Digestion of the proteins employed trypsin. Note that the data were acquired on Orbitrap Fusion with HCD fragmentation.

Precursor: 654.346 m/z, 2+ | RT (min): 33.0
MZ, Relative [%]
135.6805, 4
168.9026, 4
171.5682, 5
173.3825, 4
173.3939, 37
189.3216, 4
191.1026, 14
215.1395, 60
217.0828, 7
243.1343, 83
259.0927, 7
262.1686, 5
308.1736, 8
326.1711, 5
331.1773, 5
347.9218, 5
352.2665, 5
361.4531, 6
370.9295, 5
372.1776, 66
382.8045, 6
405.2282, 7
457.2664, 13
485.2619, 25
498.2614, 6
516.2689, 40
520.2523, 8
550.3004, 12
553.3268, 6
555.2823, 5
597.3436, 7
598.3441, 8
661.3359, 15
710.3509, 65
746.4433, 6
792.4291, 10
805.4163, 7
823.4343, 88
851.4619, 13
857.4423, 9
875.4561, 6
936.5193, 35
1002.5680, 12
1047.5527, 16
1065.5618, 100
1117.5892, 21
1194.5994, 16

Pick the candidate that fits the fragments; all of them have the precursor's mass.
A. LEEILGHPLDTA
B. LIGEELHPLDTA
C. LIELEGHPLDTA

Candidate A. How many b and y ions does each candidate match? 14 for A, 6 for B and 8 for C.

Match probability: 99%
Assignments: 191.1026 y2; 215.1395 a2; 217.0828 int(DT); 243.1343 b2; 259.0927 int(EE); 308.1736 int(LGH); 326.1711 int(PLD); 372.1776 b3; 405.2282 int(LGHP); 457.2664 a4; 485.2619 b4; 498.2614 y5-H2O; 516.2689 y5; 550.3004 b10-H2O++; 598.3441 b5; 710.3509 y7; 792.4291 b7; 805.4163 y8-H2O; 823.4343 y8; 936.5193 y9; 1002.5680 b9; 1047.5527 y10-H2O; 1065.5618 y10; 1117.5892 b10; 1194.5994 y11